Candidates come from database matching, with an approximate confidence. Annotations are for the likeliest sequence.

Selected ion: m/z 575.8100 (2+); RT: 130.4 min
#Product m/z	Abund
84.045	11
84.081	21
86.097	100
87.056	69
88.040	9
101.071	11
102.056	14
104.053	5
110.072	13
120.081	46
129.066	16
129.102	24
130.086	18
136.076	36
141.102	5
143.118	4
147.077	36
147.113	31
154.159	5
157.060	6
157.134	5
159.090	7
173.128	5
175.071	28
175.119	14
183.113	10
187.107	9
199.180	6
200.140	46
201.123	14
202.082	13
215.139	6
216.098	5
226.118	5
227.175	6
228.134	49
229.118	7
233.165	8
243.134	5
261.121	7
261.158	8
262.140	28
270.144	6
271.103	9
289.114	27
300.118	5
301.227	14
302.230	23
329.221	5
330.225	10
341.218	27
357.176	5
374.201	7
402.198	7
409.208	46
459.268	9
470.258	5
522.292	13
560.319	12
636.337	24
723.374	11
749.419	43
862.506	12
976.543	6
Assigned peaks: 147.113 is y1 | 262.140 is y2 | 409.208 is y3 | 522.292 is y4 | 636.337 is y5 | 749.419 is y6 | 862.506 is y7 | 976.543 is y8 | 175.071 is b2 | 289.114 is b3 | 402.198 is b4 | 129.102 is y1-H2O | 130.086 is y1-NH3 | 157.060 is b2-H2O | 271.103 is b3-H2O | 147.077 is a2 | 261.121 is a3 | 374.201 is a4 | 199.180 is internal IL-CO | 200.140 is internal NI-CO | 202.082 is internal SN | 227.175 is internal IL | 228.134 is internal NI | 233.165 is internal IF-CO | 261.158 is internal IF | 341.218 is internal NIL | 84.081 is imm K-NH3 | 86.097 is imm L/I | 87.056 is imm N | 88.040 is imm D | 120.081 is imm F
Match: SSNILNIFDK
Certainty: 0.99
Mods: none | Molecular formula: C51H83N13O17 | Theoretical neutral mass: 1149.6030 Da | Precursor mass error: +2.1 ppm | Intensity explained: 71% | Neutral mass: 1149.605 Da | Order not fixed by the main ion series: none

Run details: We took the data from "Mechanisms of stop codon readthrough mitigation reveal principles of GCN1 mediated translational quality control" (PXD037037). The study covers Caenorhabditis elegans and Homo sapiens. enzyme=trypsin. Run on Q Exactive HF, fragmented with HCD.